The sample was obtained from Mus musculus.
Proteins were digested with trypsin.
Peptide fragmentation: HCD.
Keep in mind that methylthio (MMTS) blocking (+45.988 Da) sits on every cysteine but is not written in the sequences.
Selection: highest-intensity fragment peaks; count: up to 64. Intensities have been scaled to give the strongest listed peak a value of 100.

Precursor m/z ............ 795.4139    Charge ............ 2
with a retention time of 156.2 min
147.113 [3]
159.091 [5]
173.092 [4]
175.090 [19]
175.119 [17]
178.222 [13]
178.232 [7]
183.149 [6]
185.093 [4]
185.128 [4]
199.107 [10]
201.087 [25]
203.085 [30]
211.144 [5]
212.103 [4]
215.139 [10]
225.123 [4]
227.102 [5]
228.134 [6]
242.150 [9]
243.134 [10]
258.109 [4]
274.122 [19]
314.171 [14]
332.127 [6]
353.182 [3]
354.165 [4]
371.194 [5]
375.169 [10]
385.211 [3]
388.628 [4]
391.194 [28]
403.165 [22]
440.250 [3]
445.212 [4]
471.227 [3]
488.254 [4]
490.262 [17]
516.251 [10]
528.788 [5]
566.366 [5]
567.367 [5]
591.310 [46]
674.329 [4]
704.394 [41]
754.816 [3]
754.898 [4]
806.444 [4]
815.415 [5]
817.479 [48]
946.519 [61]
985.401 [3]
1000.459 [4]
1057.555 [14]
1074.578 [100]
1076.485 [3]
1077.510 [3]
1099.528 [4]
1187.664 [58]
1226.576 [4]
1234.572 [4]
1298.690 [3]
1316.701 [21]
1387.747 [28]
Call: AMAELQELLTVSER
Certainty: confident
Molecular formula: C67H116N18O24S
Theoretical neutral mass: 1588.8131 Da
Mass error: +0.1 ppm
Share of listed intensity explained: 83%
Cleavages seen: 11 of 13
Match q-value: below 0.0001
Source protein: Lysine-specific demethylase 5A (Kdm5a, Q3UXZ9)
Species: Mus musculus
Measured neutral mass: 1588.813 Da
Ions assigned: 173.092: int AE-28, 175.090: a2, 175.119: y1, 201.087: int AE, 203.085: b2, 215.139: int LT, 225.123: int EL-18, 242.150: int LQ, 243.134: int EL, 258.109: int QE, 274.122: b3, 314.171: int AEL, 332.127: int MAE, 353.182: int ELQ-18, 371.194: int ELQ, 375.169: a4, 391.194: y3, 403.165: b4, 445.212: int MAEL, 488.254: a5, 490.262: y4, 516.251: b5, 528.788: y9-18^2+, 591.310: y5, 704.394: y6, 817.479: y7, 946.519: y8, 1057.555: y9-17, 1074.578: y9, 1187.664: y10, 1298.690: y11-18, 1316.701: y11, 1387.747: y12